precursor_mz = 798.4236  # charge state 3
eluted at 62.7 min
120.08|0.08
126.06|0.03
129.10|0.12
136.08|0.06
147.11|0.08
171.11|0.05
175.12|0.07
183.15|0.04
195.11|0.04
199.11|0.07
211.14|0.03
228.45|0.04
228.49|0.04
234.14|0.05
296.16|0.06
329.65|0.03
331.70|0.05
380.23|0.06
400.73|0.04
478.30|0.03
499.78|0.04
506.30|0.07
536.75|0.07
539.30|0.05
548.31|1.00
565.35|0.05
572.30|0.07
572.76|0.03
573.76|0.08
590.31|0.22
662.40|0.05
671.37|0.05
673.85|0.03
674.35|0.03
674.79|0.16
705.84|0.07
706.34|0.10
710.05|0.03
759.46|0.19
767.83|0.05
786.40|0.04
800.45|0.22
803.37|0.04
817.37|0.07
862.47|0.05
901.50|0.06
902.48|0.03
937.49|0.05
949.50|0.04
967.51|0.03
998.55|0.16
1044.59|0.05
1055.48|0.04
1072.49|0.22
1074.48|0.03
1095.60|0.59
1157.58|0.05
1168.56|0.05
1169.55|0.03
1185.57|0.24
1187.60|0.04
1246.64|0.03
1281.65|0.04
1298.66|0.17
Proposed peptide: KESNIVDDNGLIPPTPIPTSASK
Est. probability: 0.99
Modified residues: none
Molecular formula: C104H173N27O37
Theoretical neutral mass: 2392.2486 Da
Precursor mass error: +0.2 ppm
Protein: DNA polymerase theta (POLQ, O75417)
Observed mass: 2392.249 Da
Assigned peaks: 129.10 -> y1-H2O; 147.11 -> y1; 171.11 -> internal GL; 183.15 -> internal IP-CO; 195.11 -> internal PP; 199.11 -> internal PT; 211.14 -> internal IP; 234.14 -> y2; 296.16 -> internal PPT; 400.73 -> y8 2+; 499.78 -> y10 2+; 506.30 -> internal PPTPI; 536.75 -> b10 2+; 539.30 -> y11-H2O 2+; 548.31 -> y11 2+; 572.30 -> b5; 590.31 -> y6; 671.37 -> b6; 786.40 -> b7; 800.45 -> y8; 901.50 -> y9; 902.48 -> b17 2+; 998.55 -> y10; 1072.49 -> b10; 1095.60 -> y11; 1157.58 -> a11; 1185.57 -> b11; 1298.66 -> b12

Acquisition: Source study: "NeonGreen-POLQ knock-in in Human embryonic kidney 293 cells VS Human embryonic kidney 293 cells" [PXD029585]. Taxonomy: Homo sapiens. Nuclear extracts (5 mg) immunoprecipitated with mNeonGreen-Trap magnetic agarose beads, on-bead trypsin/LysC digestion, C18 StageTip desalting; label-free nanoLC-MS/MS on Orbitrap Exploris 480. Sample conditions: strain: HEK-293T; material: nuclear extract; extract: mNeonGreen-Trap immunoprecipitation. Enzymatic digestion was performed using trypsin. Acquisition: HCD on Orbitrap Exploris 480.